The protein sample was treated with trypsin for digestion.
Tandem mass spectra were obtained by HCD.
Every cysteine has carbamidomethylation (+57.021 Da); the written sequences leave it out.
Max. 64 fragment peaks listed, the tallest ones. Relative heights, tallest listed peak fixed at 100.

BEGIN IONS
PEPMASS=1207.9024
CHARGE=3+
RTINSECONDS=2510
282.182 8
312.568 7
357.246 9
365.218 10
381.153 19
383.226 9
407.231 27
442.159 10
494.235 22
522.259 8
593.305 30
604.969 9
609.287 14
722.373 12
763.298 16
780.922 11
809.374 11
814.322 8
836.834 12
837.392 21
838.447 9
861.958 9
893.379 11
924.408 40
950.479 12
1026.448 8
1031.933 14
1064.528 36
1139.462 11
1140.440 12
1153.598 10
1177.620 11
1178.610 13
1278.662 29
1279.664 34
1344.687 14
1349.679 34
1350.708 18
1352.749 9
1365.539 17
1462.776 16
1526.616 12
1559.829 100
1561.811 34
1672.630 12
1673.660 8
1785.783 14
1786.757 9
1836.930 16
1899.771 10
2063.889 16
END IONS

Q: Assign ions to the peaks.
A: 1559.829 -> y14+, 924.408 -> b8+, 1064.528 -> y9+, 1279.664 -> y11+ M+1, 1349.679 -> y12+, 593.305 -> b5+, 1278.662 -> y11+, 407.231 -> y3+, 494.235 -> b4+, 837.392 -> y7+, 381.153 -> b3+, 1365.539 -> b12+, 763.298 -> b13++, 1836.930 -> y16+, 1462.776 -> y13+, 609.287 -> y5+, 1031.933 -> b17++, 950.479 -> y8+, 1672.630 -> b14+, 836.834 -> b14++, 722.373 -> y6+, 809.374 -> b7+, 893.379 -> b15++, 1177.620 -> y10+, 1899.771 -> b16+, 442.159 -> int(DPND), 861.958 -> y15++, 383.226 -> int(PLAT), 522.259 -> y4+, 282.182 -> int(PLA)

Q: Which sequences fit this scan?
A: NEHLVSEDPNDDCFINYPLATINLDISDPYK
Assignment confidence: confident, 99%
Other possibilities: -

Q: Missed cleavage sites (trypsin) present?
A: Missed sites: 0.

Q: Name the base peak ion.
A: mz=1559.829; ion=y14+; description=the last 14 residues (PLATINLDISDPYK), charge 1+

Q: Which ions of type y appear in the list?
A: y3, y4, y5, y6, y7, y8, y9, y10, y11, y12, y13, y14, y15 and y16.